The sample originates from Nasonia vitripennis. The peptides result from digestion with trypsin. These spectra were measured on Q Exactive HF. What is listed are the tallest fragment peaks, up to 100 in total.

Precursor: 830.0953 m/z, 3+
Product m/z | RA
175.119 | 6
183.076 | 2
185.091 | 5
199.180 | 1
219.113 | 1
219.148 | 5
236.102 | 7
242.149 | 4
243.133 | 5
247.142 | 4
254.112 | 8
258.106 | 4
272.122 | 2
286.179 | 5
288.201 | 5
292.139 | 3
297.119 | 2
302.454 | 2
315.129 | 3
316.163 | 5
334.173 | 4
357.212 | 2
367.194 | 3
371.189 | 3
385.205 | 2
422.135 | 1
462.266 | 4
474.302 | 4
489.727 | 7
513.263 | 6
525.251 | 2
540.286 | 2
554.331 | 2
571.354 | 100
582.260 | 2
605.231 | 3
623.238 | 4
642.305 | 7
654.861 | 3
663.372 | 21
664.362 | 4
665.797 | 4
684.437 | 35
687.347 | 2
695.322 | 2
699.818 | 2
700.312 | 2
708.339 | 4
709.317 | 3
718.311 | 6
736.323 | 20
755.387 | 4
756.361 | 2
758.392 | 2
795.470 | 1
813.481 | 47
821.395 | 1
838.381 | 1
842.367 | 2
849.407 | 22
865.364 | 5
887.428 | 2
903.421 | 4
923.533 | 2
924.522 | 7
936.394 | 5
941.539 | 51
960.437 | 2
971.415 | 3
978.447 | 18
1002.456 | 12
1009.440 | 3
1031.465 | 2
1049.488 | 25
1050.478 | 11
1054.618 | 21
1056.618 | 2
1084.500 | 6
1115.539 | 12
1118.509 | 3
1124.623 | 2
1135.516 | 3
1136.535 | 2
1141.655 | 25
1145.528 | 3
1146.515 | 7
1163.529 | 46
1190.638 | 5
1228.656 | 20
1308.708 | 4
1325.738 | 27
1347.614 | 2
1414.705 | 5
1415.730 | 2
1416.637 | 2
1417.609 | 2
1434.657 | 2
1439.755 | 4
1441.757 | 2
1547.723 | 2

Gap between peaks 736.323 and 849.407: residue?
The spacing comes out at 113.084. That corresponds to leucine or isoleucine (L/I), residue mass 113.084.

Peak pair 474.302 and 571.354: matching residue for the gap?
Observed difference: 97.052. Matching residue: proline (P). Residue mass: 97.053.

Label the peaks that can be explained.
175.119 -> y1; 288.201 -> y2; 474.302 -> y4; 571.354 -> y5; 286.179 -> y5++; 684.437 -> y6; 813.481 -> y7; 941.539 -> y8; 1054.618 -> y9; 1141.655 -> y10; 1325.738 -> y12; 663.372 -> y12++; 292.139 -> b3; 623.238 -> b6; 736.323 -> b7; 849.407 -> b8; 978.447 -> b9; 489.727 -> b9++; 1049.488 -> b10; 525.251 -> b10++; 1163.529 -> b11; 582.260 -> b11++; 1347.614 -> b13; 1434.657 -> b14; 1547.723 -> b15; 554.331 -> y5-NH3; 795.470 -> y7-H2O; 923.533 -> y8-H2O; 924.522 -> y8-NH3; 462.266 -> y8-H2O++; 1124.623 -> y10-NH3; 1308.708 -> y12-NH3; 654.861 -> y12-NH3++; 605.231 -> b6-H2O; 718.311 -> b7-H2O; 960.437 -> b9-H2O; 1031.465 -> b10-H2O; 1145.528 -> b11-H2O; 1146.515 -> b11-NH3; 665.797 -> b13-NH3++; 1416.637 -> b14-H2O; 1417.609 -> b14-NH3; 709.317 -> b14-NH3++; 185.091 -> int. PS; 242.149 -> int. LQ; 243.133 -> int. IE; 254.112 -> int. PSS-H2O; 258.106 -> int. QE; 272.122 -> int. PSS; 297.119 -> int. EAN-H2O; 315.129 -> int. EAN; 371.189 -> int. LQE; 385.205 -> int. PSSL; 513.263 -> int. PSSLQ; 642.305 -> int. PSSLQE

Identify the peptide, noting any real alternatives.
#1 GPHSEDIIEANPSSLQEIPSVIR (99%)